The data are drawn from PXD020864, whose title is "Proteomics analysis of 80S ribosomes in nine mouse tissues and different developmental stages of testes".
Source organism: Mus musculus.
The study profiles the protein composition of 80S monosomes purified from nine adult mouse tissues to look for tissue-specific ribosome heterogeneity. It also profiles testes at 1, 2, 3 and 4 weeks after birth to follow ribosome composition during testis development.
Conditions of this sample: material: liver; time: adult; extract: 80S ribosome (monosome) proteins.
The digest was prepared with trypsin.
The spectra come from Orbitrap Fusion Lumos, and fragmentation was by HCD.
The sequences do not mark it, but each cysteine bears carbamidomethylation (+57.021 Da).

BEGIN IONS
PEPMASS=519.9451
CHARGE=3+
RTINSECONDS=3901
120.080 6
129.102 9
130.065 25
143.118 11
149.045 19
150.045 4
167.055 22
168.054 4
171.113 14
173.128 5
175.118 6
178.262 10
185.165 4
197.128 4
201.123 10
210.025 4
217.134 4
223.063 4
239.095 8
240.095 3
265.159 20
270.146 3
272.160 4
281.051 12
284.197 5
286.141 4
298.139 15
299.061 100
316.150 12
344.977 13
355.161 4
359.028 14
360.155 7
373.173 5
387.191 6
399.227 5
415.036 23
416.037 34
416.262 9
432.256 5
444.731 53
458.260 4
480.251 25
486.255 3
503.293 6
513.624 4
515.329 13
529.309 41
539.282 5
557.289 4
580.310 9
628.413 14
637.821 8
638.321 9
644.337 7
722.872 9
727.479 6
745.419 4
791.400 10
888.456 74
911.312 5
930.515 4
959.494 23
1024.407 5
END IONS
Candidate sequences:
- LGLDSLAPFDPKER (0.99)
PTMs: none; Theoretical neutral mass: 1556.8199 Da; Error: -4.1 ppm; Matched intensity: 50%; Backbone bonds with an ion: 12 of 13; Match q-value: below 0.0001; Order taken from the database: K12-E13
Identified fragments:
* 120.080 = imm. F
* 143.118 = a2
* 171.113 = b2
* 173.128 = internal SL-CO
* 175.118 = y1
* 201.123 = internal SL
* 265.159 = y4^2+
* 272.160 = internal SLA
* 284.197 = b3
* 286.141 = internal GLD
* 298.139 = internal LDS-H2O
* 316.150 = internal LDS
* 360.155 = internal PFD
* 373.173 = internal GLDS
* 399.227 = b4
* 432.256 = y3
* 444.731 = y7^2+
* 458.260 = a5
* 480.251 = y8^2+
* 486.255 = b5
* 529.309 = y4
* 580.310 = y10^2+
* 637.821 = y11^2+
* 638.321 = y11^2+ iso1
* 644.337 = y5
* 722.872 = y13^2+
* 791.400 = y6
* 888.456 = y7
* 959.494 = y8